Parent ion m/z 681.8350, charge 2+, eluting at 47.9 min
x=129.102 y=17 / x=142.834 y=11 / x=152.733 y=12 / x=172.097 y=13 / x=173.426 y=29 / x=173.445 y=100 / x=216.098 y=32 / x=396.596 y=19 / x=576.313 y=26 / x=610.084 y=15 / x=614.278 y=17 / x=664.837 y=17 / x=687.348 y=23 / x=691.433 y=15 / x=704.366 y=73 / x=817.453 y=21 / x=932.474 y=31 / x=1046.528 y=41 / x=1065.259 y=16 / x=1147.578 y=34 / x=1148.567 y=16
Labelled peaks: 576.313 is y5, 704.366 is y6 +Q, 817.453 is y7 +I, 932.474 is y8 +D, 1046.528 is y9 +N, 1147.578 is y10 +T, 216.098 is b2 +TN, 687.348 is y6-NH3
Likeliest peptide: TNTNDIQNSSLR [99%]
Molecular formula: C53H91N19O23
Calculated monoisotopic mass: 1361.6535 Da
Precursor mass error: +1.4 ppm
Intensity explained: 49%
Backbone bonds with an ion: 6 of 11
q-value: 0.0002
Protein's organism: Mus musculus
Residues the ladder does not order: T1-N2, N8-R12

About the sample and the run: Species of origin: Mus musculus. Recorded for this sample: material: testis lysate; treatment: SLX/SLXL1 antibody immunoprecipitation. The proteins had been digested by trypsin. Fragmentation by HCD.